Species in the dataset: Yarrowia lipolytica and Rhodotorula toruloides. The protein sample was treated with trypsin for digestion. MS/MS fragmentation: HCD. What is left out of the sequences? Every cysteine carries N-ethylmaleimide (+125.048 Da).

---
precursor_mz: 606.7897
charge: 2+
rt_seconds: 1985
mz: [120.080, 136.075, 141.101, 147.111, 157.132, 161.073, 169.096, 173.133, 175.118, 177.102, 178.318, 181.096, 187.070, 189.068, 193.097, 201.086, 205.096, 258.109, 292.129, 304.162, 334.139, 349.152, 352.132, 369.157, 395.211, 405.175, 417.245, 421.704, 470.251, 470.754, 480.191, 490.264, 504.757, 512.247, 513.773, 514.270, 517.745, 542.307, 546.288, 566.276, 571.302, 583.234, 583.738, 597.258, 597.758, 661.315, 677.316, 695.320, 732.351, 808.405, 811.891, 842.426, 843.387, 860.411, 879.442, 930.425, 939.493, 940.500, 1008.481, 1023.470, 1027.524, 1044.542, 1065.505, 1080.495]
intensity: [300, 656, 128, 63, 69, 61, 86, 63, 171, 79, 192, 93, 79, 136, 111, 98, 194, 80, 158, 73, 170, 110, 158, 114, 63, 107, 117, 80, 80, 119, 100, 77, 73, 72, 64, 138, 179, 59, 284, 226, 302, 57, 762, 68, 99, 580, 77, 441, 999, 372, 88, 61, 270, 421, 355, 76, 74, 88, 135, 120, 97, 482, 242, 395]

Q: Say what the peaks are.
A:
ion	m/z
y1	147.11
y6	566.28
y7	695.32
y8	808.41
y9	879.44
y10	1008.48
y11	1065.51
b2	205.10
b3	334.14
b4	405.18
a2	177.10
int GEA	258.11
imm(F)	120.08

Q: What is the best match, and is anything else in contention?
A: {"FGEALESTSGSK": 0.99}